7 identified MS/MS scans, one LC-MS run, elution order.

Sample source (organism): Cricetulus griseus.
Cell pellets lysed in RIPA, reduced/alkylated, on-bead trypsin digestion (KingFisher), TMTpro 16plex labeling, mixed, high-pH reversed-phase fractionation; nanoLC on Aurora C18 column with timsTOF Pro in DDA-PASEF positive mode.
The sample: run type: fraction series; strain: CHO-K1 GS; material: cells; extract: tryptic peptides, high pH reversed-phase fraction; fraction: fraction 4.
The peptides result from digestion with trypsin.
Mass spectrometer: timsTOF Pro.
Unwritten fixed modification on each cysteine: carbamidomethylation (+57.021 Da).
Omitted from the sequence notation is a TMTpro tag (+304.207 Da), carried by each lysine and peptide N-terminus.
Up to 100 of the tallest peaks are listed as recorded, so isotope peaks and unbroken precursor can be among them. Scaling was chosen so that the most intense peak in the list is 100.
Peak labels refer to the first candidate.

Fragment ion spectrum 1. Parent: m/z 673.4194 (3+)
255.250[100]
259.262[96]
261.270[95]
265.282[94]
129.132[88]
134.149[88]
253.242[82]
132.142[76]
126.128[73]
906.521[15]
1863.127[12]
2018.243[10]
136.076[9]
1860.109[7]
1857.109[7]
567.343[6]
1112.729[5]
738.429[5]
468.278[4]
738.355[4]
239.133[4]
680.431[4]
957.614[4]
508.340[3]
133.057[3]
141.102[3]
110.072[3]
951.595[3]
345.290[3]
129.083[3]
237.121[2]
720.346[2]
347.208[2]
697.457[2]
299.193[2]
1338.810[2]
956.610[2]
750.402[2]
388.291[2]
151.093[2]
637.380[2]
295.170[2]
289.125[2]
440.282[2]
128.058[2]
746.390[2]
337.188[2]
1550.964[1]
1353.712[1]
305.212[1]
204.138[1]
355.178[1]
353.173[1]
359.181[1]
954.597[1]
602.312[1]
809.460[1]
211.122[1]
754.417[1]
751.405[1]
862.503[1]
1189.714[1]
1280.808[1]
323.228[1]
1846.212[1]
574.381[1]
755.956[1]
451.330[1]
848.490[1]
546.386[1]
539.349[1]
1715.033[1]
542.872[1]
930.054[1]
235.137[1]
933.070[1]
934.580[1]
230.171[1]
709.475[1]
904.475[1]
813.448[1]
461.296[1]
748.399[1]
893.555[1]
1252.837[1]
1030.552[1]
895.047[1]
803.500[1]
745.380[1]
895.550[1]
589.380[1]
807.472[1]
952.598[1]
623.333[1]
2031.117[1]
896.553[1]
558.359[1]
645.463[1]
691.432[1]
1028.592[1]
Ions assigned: 129.132 (reporter ion) | 134.149 (reporter ion) | 132.142 (reporter ion) | 126.128 (reporter ion) | 906.521 (y6) | 2018.243 (p) | 136.076 (imm(Y)) | 567.343 (b2) | 1112.729 (b4) | 738.429 (y4) | 468.278 (b1) | 680.431 (b3) | 508.340 (y2) | 1338.810 (y7) | 637.380 (y3) | 440.282 (a1) | 1550.964 (y9) | 305.212 (cleaved tag) | 809.460 (y5) | 1280.808 (b6) | 755.956 (b8(2+)) | 539.349 (a2) | 691.432 (b7(2+))
Sequences that fit:
  YVLKPATEGK, probability 90%
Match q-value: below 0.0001
Order not fixed by the main ion series: G9-K10

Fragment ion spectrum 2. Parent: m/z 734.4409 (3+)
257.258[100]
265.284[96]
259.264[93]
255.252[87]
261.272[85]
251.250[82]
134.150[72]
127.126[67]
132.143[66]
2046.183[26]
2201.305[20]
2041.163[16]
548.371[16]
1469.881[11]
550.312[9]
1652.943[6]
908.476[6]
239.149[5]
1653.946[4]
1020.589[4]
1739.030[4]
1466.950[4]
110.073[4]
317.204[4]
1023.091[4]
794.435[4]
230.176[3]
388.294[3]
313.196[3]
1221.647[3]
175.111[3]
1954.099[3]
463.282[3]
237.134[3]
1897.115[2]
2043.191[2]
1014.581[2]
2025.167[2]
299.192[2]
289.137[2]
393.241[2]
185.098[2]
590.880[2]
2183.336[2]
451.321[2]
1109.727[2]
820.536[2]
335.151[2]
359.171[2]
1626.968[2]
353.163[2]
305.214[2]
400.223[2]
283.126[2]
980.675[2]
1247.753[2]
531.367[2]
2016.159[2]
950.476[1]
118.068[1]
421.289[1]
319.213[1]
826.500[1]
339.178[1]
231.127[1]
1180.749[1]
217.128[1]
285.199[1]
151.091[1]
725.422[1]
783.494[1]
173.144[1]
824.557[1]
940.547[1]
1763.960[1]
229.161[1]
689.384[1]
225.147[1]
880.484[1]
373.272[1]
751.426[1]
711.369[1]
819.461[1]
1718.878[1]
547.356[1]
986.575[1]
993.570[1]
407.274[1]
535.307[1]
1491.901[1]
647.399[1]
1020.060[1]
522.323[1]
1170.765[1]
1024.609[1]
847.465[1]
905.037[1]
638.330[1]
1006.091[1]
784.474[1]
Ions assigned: 134.150 (reporter ion) | 127.126 (reporter ion) | 132.143 (reporter ion) | 2201.305 (p) | 548.371 (y2) | 550.312 (b3) | 908.476 (b6) | 1739.030 (y10) | 794.435 (b5) | 1221.647 (b9) | 463.282 (b2) | 590.880 (y5(2+)) | 451.321 (y1) | 1109.727 (y4) | 305.214 (cleaved tag) | 980.675 (y3) | 826.500 (y9(2+)) | 1180.749 (y5) | 880.484 (a6) | 522.323 (a3)
Sequences that fit:
  SASPFNLAEKPK, probability 90%
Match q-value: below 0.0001
Order not fixed by the main ion series: S1-A2, P4-F5

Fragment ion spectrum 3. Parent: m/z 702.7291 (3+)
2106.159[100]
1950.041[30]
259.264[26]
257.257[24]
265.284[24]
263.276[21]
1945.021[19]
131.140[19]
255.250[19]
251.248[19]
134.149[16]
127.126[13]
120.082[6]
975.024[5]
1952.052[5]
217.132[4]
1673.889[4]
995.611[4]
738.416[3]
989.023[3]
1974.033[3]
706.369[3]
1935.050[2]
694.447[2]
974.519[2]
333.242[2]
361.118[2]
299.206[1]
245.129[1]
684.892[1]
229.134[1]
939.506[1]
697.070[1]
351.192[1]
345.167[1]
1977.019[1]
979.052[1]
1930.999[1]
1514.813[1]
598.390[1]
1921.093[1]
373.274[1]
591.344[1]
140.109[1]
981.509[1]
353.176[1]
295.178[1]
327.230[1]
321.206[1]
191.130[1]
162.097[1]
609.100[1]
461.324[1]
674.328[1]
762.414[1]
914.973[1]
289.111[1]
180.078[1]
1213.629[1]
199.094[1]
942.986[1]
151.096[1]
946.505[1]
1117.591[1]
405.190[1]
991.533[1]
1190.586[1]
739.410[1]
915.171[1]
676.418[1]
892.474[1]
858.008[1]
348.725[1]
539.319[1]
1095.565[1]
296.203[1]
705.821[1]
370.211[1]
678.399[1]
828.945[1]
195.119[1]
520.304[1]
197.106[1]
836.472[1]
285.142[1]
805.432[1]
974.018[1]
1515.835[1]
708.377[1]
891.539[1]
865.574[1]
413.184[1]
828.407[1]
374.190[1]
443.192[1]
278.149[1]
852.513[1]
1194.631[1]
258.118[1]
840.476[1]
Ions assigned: 131.140 (reporter ion) | 134.149 (reporter ion) | 127.126 (reporter ion) | 120.082 (imm(F)) | 1673.889 (y12) | 995.611 (y6) | 738.416 (b4) | 706.369 (b10(2+)) | 684.892 (y9(2+)) | 598.390 (y2) | 591.344 (b3) | 828.945 (y12-17(2+)) | 520.304 (b2) | 1515.835 (y10) | 891.539 (y5-17)
Sequences that fit:
  QSAFPFESGRPFK, probability 90%
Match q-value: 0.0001
Order not fixed by the main ion series: P5-E7, S8-R10, F12-K13

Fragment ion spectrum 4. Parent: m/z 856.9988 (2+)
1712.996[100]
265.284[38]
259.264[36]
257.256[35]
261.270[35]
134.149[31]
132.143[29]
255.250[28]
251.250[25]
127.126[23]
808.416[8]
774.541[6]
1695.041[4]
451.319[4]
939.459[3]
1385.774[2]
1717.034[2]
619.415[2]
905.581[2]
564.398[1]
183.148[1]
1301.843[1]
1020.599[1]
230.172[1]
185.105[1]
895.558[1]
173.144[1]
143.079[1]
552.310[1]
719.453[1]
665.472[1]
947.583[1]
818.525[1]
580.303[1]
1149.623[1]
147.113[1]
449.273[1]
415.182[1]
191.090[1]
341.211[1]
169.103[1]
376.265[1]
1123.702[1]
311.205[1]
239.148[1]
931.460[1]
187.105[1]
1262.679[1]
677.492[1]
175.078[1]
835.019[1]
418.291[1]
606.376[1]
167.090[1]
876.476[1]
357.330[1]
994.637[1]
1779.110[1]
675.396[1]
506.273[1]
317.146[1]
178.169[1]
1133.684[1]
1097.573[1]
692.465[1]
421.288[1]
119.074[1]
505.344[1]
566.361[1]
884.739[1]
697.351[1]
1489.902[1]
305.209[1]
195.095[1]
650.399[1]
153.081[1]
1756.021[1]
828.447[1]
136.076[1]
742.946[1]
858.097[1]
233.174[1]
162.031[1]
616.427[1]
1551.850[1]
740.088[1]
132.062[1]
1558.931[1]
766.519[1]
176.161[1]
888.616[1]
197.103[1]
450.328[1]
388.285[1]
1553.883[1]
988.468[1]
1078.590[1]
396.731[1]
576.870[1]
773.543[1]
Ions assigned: 1712.996 (p) | 134.149 (reporter ion) | 132.143 (reporter ion) | 127.126 (reporter ion) | 808.416 (b5) | 774.541 (y4) | 451.319 (y1) | 939.459 (b6) | 905.581 (y5) | 564.398 (y2) | 1020.599 (y6) | 552.310 (a3) | 580.303 (b3) | 449.273 (b2) | 1262.679 (b9) | 677.492 (y3) | 1133.684 (y7)
Sequences that fit:
  GSMIDMPLLK, probability 90%
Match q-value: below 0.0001
Order not fixed by the main ion series: G1-S2

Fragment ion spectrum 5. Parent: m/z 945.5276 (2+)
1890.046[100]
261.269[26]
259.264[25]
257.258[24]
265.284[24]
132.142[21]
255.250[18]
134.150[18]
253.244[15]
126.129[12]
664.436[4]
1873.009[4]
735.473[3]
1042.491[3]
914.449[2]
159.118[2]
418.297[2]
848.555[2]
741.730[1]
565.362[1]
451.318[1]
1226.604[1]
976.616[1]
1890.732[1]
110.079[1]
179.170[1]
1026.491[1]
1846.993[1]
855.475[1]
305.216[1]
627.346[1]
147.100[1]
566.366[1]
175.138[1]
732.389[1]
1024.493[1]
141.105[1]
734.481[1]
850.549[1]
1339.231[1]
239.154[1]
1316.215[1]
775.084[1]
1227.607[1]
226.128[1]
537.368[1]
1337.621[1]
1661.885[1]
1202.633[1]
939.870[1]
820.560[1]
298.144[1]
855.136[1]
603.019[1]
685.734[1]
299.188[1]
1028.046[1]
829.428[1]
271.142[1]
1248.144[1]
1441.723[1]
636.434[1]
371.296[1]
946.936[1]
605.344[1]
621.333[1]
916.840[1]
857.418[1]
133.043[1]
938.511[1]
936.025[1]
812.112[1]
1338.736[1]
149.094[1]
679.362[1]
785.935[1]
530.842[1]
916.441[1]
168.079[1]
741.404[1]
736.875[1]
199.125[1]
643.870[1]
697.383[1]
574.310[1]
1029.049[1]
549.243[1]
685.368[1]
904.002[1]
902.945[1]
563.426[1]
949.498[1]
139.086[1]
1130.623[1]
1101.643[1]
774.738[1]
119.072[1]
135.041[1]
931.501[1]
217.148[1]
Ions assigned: 1890.046 (p) | 132.142 (reporter ion) | 134.150 (reporter ion) | 126.129 (reporter ion) | 664.436 (b3) | 735.473 (b4) | 1042.491 (y6) | 914.449 (y5) | 418.297 (b1) | 848.555 (b5) | 565.362 (b2) | 451.318 (y1) | 1226.604 (y8) | 976.616 (b6) | 305.216 (cleaved tag) | 566.366 (b2+i) | 1024.493 (y6-18) | 1227.607 (y8+i) | 537.368 (a2) | 820.560 (a5) | 636.434 (a3) | 857.418 (y4) | 133.043 (imm(C(cam))) | 679.362 (y3-18) | 736.875 (y10(2+)) | 697.383 (y3)
Sequences that fit:
  LFVALQGCMDK, probability 90%
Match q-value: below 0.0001
Order not fixed by the main ion series: M9-D10

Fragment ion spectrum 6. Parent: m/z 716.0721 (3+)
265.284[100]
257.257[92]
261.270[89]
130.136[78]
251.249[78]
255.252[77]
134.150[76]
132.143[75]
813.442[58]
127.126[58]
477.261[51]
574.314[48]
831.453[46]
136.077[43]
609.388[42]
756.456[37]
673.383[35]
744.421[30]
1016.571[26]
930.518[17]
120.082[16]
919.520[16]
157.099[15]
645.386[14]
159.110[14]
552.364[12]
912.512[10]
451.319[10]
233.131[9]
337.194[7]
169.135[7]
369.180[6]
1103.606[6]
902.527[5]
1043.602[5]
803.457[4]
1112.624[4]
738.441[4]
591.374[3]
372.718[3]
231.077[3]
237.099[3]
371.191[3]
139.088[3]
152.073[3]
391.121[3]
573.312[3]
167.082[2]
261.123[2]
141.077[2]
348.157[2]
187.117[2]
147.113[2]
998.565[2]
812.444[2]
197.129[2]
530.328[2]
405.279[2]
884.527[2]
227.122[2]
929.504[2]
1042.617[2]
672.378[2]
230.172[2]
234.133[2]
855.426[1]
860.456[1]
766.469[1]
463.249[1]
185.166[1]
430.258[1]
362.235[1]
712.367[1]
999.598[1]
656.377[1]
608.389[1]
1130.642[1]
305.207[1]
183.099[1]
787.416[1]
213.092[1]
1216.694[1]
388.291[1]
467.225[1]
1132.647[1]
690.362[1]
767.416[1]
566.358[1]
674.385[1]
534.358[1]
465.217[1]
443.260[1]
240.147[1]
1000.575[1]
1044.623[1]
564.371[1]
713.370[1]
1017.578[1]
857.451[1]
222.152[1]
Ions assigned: 130.136 (reporter ion) | 134.150 (reporter ion) | 132.143 (reporter ion) | 813.442 (b6-18) | 127.126 (reporter ion) | 477.261 (b2) | 574.314 (b3) | 831.453 (b6) | 136.077 (imm(Y)) | 609.388 (y3) | 756.456 (y4) | 673.383 (b4) | 744.421 (b5) | 1016.571 (y6) | 930.518 (b7) | 120.082 (imm(F)) | 919.520 (y5) | 645.386 (a4) | 552.364 (y2) | 912.512 (b7-18) | 451.319 (y1) | 169.135 (internal PV-28) | 1103.606 (y7) | 902.527 (a7) | 1043.602 (b8) | 803.457 (a6) | 1112.624 (b9-18) | 738.441 (y4-18) | 591.374 (y3-18) | 261.123 (internal PY) | 348.157 (internal SPY) | 998.565 (y6-18) | 197.129 (internal PV) | 362.235 (b1) | 1130.642 (b9) | 1216.694 (y8) | 674.385 (b4+i) | 534.358 (y2-18) | 1017.578 (y6+i)
Sequences that fit:
  GDPVASVLSPYFGTK, probability 99%
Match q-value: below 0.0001
Order not fixed by the main ion series: none

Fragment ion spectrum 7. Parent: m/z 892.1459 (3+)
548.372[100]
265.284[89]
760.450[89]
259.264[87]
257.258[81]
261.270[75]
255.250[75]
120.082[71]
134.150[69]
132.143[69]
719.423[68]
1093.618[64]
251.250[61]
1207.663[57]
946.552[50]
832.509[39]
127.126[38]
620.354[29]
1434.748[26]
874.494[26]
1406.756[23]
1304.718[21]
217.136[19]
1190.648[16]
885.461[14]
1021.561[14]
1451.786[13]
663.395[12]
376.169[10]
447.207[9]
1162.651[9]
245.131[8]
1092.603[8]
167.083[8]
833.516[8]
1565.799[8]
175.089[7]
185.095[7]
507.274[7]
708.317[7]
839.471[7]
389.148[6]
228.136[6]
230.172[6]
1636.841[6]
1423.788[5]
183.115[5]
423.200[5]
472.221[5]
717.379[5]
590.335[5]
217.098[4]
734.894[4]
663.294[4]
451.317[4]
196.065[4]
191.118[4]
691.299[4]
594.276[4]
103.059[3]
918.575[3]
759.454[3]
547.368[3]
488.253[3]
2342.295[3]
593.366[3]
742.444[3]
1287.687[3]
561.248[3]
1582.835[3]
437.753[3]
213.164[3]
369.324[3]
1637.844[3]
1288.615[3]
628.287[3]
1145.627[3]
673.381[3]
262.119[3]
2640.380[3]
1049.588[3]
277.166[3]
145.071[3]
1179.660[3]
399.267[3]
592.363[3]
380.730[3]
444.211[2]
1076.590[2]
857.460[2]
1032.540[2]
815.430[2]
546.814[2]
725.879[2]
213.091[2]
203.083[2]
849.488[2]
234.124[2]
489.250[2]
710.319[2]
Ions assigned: 548.372 (y2) | 760.450 (y4) | 120.082 (imm(F)) | 134.150 (reporter ion) | 132.143 (reporter ion) | 719.423 (b4) | 1093.618 (b7) | 1207.663 (b8) | 946.552 (b6) | 832.509 (b5) | 127.126 (reporter ion) | 620.354 (b3) | 1434.748 (b10-17) | 874.494 (y5) | 1304.718 (b9) | 1190.648 (b8-17) | 1021.561 (y6) | 1451.786 (b10) | 663.395 (y3) | 376.169 (internal PFM) | 447.207 (internal PFMA) | 1092.603 (y7) | 833.516 (b5+i) | 1565.799 (b11-17) | 175.089 (internal MA-28) | 507.274 (b2) | 708.317 (internal PFMAFN) | 228.136 (internal LN) | 1636.841 (b12-17) | 1423.788 (a10) | 451.317 (y1) | 594.276 (internal PFMAF) | 742.444 (y4-18) | 1287.687 (b9-17) | 1582.835 (b11) | 437.753 (y5(2+)) | 1637.844 (b12-17+i) | 262.119 (internal NF) | 1179.660 (a8) | 592.363 (a3) | 380.730 (y4(2+)) | 1076.590 (b7-17) | 857.460 (y5-17) | 725.879 (y10-17(2+)) | 203.083 (internal MA) | 234.124 (internal NF-28)
Sequences that fit:
  DSIVLNFNPFMAFNPDPK, probability 99%
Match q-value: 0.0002
Order not fixed by the main ion series: D1-S2